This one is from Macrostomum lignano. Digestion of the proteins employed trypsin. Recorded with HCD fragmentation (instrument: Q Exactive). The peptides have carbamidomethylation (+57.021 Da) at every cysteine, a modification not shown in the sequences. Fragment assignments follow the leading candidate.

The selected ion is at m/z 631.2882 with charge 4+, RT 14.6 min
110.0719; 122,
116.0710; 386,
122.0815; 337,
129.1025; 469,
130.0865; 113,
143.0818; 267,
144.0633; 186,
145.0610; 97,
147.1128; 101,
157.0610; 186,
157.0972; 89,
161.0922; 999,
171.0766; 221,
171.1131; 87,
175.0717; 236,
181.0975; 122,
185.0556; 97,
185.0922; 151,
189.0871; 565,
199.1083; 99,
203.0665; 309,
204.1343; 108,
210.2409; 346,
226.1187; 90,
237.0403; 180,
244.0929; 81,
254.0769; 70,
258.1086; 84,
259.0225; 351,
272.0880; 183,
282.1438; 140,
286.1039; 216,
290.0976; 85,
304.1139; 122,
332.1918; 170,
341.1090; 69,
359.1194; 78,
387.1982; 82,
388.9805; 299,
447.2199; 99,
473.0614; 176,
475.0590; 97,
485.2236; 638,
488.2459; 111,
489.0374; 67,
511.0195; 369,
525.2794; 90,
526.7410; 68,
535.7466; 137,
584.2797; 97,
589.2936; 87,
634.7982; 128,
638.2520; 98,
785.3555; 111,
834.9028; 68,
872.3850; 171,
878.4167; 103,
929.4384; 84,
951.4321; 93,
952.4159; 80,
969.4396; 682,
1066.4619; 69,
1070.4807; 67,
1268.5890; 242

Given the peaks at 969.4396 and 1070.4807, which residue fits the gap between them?
Gap of 101.0411 observed, consistent with residue mass 101.0477 for threonine (T).

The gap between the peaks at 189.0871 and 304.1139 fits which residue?
A difference of 115.0268 is observed; it matches aspartate (D), residue mass 115.0269.

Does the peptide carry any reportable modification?
No reportable modification.

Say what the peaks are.
110.0719 imm. H, 129.1025 y(1)-H2O, 130.0865 y(1)-NH3, 145.0610 SG internal, 147.1128 y(1), 157.0610 SS-H2O internal, 157.0972 PS-CO internal, 161.0922 a(2), 171.0766 b(2)-H2O, 171.1131 TP-CO internal, 175.0717 SS internal, 181.0975 TP-H2O internal, 185.0556 SD-H2O internal, 185.0922 PS internal, 189.0871 b(2), 199.1083 TP internal, 203.0665 SD internal, 204.1343 y(2), 244.0929 DGA internal, 272.0880 SDS-H2O internal, 286.1039 b(3)-H2O, 290.0976 SDS internal, 304.1139 b(3), 332.1918 y(4), 387.1982 SGNK internal, 447.2199 y(5), 485.2236 y(10)++, 526.7410 y(11)-H2O++, 535.7466 y(11)++, 584.2797 y(6), 634.7982 y(13)++, 638.2520 PSSNHD internal, 785.3555 y(8), 834.9028 y(17)++, 872.3850 y(9), 878.4167 y(18)++, 951.4321 y(10)-H2O, 952.4159 y(10)-NH3, 969.4396 y(10), 1070.4807 y(11), 1268.5890 y(13)

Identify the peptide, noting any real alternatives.
1. TSDSSSTTSGNKTPTTPSSNHDGAGK [99%]

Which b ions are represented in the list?
b2 and b3.

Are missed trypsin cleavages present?
Missed cleavage count: 1; located after K12.